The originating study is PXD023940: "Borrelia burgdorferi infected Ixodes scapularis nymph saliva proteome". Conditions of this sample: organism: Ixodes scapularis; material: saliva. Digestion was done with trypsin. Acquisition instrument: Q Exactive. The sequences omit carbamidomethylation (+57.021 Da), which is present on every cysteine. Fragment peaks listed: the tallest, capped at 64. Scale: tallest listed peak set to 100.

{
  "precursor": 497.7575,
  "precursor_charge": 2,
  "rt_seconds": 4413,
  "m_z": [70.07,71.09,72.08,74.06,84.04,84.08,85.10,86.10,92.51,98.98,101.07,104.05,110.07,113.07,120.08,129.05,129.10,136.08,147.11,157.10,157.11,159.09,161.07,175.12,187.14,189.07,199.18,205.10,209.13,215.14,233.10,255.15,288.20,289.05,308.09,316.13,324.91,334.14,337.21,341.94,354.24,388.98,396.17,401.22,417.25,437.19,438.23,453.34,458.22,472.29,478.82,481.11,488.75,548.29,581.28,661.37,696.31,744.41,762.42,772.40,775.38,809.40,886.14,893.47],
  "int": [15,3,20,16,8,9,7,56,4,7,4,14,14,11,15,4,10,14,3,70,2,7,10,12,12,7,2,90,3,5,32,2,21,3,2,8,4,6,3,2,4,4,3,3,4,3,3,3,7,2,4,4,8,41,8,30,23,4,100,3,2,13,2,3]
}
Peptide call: TMTLMEIR, 99%
Mods: none; Elemental formula: C41H75N11O13S2; Monoisotopic mass: 993.4987 Da; Matched intensity: 58%; Cleavages seen: 6 of 7; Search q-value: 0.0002; Protein: Putative vitellogenin-1 (A0A4D5RGV6); Protein positions: 290-297
Explained peaks: 74.06 a1, 84.04 imm. E-H2O, 86.10 imm. L/I, 104.05 imm. M, 157.11 y1-H2O, 175.12 y1, 187.14 internal-TL-CO, 205.10 a2, 215.14 internal-TL, 233.10 b2, 288.20 y2, 316.13 b3-H2O, 334.14 b3, 417.25 y3, 438.23 y7-H2O²⁺, 488.75 precursor-H2O²⁺, 548.29 y4, 661.37 y5, 744.41 y6-H2O, 762.42 y6